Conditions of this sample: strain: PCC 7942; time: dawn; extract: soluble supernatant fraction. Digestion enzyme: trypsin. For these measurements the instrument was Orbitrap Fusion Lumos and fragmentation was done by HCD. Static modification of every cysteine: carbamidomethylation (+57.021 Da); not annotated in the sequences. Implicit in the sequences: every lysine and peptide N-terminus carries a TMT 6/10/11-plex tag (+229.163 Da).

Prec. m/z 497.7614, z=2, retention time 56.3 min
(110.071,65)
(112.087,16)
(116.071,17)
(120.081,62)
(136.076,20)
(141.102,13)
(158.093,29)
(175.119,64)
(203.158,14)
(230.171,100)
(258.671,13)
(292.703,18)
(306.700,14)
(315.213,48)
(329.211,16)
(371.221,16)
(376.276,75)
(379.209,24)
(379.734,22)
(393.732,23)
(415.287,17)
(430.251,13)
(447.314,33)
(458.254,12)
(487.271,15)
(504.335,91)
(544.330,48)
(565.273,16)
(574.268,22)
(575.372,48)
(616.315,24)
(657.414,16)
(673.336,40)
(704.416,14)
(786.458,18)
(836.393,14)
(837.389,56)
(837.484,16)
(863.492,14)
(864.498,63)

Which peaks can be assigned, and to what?
175.119 → y1
379.209 → y3
565.273 → y5
430.251 → b2
487.271 → b3
616.315 → b4
673.336 → b5
158.093 → y1-NH3
112.087 → immonium R-NH3
120.081 → immonium F
230.171 → tag ion

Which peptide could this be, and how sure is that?
AEGEGFR (confident)